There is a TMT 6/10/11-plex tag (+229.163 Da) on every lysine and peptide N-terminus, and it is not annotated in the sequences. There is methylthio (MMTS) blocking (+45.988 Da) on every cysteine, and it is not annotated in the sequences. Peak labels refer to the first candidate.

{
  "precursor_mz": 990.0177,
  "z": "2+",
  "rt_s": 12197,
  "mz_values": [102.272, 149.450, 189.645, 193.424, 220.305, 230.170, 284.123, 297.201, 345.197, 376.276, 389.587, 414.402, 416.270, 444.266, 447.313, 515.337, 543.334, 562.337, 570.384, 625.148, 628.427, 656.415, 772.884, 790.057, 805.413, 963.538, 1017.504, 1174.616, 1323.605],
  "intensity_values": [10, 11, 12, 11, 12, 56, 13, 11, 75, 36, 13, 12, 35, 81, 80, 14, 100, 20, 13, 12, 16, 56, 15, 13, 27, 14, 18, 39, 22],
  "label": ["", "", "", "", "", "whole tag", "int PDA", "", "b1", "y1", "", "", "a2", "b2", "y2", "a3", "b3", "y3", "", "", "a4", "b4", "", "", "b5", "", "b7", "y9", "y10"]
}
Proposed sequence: DVVICPDASLEDAK
Probability correct: 0.99
Not ruled out: none found
Chemical formula: C79[13C]8H145N17[15N]2O28S2
Calculated monoisotopic mass: 1978.0157 Da
Error: +2.6 ppm
Bonds covered: 9 of 13
From protein: Parkinson disease protein 7 homolog (PARK7, A0A5F9CZX1)
Stretches of unproven order: P6-D7, A8-E11

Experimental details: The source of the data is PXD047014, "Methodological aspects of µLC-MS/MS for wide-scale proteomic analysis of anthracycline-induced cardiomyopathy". Sample from Oryctolagus cuniculus. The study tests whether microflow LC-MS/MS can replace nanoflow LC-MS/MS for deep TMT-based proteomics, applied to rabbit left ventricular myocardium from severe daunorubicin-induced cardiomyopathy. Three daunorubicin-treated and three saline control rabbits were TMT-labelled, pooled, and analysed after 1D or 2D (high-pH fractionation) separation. Conditions of this sample: strain: New Zealand White; material: left ventricular myocardium; tmt channels: daunorubicin-treated and saline control, 3 animals each. Proteolytic enzyme: trypsin. Fragmentation by HCD; spectra measured on Q Exactive.